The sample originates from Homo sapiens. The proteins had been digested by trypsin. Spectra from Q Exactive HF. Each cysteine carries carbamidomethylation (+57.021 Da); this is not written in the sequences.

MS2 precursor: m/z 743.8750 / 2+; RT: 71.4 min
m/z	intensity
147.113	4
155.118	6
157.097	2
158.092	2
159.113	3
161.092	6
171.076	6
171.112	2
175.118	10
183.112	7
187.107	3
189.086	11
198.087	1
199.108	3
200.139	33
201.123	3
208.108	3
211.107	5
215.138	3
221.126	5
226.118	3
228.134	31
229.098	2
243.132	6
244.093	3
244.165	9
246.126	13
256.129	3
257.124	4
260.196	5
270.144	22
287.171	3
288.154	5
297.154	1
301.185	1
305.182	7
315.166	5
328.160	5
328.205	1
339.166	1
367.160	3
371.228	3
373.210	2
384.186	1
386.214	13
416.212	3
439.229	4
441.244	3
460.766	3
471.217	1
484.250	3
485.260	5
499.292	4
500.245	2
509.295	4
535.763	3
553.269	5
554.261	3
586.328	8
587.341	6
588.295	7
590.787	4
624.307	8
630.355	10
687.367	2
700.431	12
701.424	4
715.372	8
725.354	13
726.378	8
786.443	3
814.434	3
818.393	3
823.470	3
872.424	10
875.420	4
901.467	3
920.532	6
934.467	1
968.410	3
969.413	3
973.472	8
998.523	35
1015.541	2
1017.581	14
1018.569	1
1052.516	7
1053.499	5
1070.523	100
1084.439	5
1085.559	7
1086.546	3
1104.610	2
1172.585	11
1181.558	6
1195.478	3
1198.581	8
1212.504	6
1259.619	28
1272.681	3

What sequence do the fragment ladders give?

The precursor ion (m/z 743.8750, charge 2+) has a neutral mass of 1485.735 Da.

Stepping through the y ions from the C-terminus, beginning from water plus a proton (19.018):
y1 175.118: +156.100 = R
y(n) 386.214: +211.096 = perhaps N + P (order unknown)
y(n) 499.292: +113.078 = L/I
y(n) 586.328: +87.036 = S
y(n) 715.372: +129.044 = E
y(n) 814.434: +99.062 = V
y(n) 901.467: +87.033 = S
y(n) 998.523: +97.056 = P
y(n) 1085.559: +87.036 = S
y(n) 1172.585: +87.026 = S
y(n) 1259.619: +87.034 = S
Last y ion to MH+: 227.12 = perhaps A + R, or L/I + N, or Q + V (order unknown)

b series, read from the N-terminus, beginning at a proton (1.007):
b2 228.134: +227.127 = perhaps A + R, or L/I + N, or Q + V (order unknown)
b3 315.166: +87.032 = S
b(n) 1198.581: +883.415 = residues left unassigned
Difference between MH+ less water and the last b ion: 270.15 = perhaps N + R (order unknown)

Between the cleavages of b 1198.581 and y 386.214, by the precursor mass: 97.04 = P
Between the cleavages of b 1198.581 and y 175.118, by the precursor mass: 114.05 = possibly N, or G + G

So far the sequence reads [gap 227.127]SSSPSVESLP[gap 114.05]R, with masses in place of the unread parts. Mass does not tell L from I, so L stands for either.

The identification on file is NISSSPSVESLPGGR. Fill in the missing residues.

- NI: calculated 227.127, observed 227.127
- GG: calculated 114.043, observed 114.05
Peptide mass: 1485.742 Da (calculated).

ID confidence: firm, 99%
Ions assigned:
ion	m/z
y_1-NH3	158.092
y_1	175.118
a_2	200.139
b_2-NH3	211.107
b_2	228.134
a_3	287.171
b_3-H2O	297.154
b_3	315.166
b_4-H2O	384.186
y_4	386.214
b_5-H2O	471.217
y_5	499.292
y_6	586.328
y_7	715.372
y_8	814.434
y_9	901.467
y_10	998.523
y_11	1085.559
y_12	1172.585
b_12-NH3	1181.558
b_12	1198.581
y_13	1259.619
Likely also present: TSVQPTFTASQYR [z=2] - b_2 189.086, b_3 288.154, b_4 416.212, y_4 553.269, y_5 624.307, y_6 725.354, y_7 872.424, y_8 973.472, y_9 1070.523